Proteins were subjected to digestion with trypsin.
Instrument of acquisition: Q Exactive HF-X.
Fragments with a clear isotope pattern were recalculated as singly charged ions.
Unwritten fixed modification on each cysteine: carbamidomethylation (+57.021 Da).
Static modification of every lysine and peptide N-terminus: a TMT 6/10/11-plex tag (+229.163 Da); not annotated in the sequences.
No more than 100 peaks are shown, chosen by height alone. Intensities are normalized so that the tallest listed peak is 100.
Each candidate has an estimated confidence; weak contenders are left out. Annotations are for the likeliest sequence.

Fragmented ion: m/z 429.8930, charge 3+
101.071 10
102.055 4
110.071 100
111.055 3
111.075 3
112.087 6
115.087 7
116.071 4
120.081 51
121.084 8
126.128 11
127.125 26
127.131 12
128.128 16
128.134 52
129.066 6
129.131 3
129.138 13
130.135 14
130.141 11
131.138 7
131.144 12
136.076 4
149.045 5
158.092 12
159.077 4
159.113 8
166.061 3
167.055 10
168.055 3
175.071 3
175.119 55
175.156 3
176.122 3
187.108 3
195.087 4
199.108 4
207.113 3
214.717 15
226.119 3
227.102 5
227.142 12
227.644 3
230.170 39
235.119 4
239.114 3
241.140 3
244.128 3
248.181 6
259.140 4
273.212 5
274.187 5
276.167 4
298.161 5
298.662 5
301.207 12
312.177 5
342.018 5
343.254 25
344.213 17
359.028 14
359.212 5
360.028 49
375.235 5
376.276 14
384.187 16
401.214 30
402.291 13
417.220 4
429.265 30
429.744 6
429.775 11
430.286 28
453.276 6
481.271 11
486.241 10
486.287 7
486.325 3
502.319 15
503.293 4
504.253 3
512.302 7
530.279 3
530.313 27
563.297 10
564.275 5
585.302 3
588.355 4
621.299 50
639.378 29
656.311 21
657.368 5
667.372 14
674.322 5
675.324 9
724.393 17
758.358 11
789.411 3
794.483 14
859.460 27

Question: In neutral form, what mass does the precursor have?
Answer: The calculation (m/z − 1.00728) × 3 returns 1286.657 Da.

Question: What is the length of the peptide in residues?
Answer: It contains 9 residues.

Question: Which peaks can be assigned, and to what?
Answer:
mz,ion
175.12,y1 +R
401.21,y3 +PE
564.28,y4 +Y
621.30,y5 +G
758.36,y6 +H
301.21,b1 +A
530.31,b3 +QT
667.37,b4 +H
724.39,b5 +G
158.09,y1-NH3
384.19,y3-NH3
512.30,b3-H2O
273.21,a1
502.32,a3
639.38,a4
101.07,immonium Q
102.06,immonium E
110.07,immonium H
112.09,immonium R-NH3
136.08,immonium Y
230.17,whole tag
126.13,reporter ion
127.13,reporter ion
127.13,reporter ion
128.13,reporter ion
128.13,reporter ion
129.13,reporter ion
129.14,reporter ion
130.14,reporter ion
130.14,reporter ion
131.14,reporter ion
131.14,reporter ion
111.08,immonium H M+1
176.12,y1 M+1

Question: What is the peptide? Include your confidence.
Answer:
  AQTHGYPER (prob. 99%)

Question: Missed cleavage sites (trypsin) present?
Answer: Count: 0.

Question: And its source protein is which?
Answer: Protein-lysine N-methyltransferase SMYD4 (SMYD4, Q8IYR2), residues 132 to 140.